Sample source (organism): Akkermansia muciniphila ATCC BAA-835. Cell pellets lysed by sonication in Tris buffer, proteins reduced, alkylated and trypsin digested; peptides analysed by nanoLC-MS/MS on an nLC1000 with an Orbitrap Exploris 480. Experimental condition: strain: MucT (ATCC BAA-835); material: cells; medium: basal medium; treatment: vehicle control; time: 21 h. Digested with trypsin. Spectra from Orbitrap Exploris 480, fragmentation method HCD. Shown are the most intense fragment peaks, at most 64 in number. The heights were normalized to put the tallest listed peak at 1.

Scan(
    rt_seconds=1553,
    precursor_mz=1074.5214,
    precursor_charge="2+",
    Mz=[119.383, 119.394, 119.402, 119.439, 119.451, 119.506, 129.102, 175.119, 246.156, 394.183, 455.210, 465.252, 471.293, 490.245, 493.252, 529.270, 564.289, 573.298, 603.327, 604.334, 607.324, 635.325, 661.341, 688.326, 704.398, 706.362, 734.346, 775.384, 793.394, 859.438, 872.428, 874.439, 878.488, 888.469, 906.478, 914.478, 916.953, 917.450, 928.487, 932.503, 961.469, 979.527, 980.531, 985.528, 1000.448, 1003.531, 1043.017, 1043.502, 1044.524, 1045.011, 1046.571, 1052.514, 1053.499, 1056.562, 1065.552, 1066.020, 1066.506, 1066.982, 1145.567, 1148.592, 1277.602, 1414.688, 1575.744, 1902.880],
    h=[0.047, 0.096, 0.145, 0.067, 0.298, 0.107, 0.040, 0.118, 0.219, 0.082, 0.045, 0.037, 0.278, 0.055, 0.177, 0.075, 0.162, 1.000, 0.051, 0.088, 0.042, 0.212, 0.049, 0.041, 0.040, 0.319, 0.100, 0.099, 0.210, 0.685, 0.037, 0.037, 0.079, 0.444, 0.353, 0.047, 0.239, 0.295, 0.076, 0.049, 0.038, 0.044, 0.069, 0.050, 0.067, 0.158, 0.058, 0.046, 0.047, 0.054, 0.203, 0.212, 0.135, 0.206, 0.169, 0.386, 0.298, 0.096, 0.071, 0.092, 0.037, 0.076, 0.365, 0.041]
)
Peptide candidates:
1) TVDDFRHEYIIADTPEAR: very strong, 99%
Calculated monoisotopic mass: 2147.0283 Da | Precursor mass error: -0.0 ppm | Explained intensity: 35% | Protein match: DNA polymerase I (polA, B2UNN5) | Stretches of unproven order: T1-D3, F5-R6, H7-E8, I10-A12, T14-E16
Annotation: 175.119 y1, 246.156 y2, 573.298 y5, 688.326 y6, 985.528 y9, 1148.592 y10, 1414.688 y12, 859.438 y14++, 916.953 y15++, 734.346 b6, 1000.448 b8, 1575.744 b13, 1902.880 b16, 917.450 y15++ isotope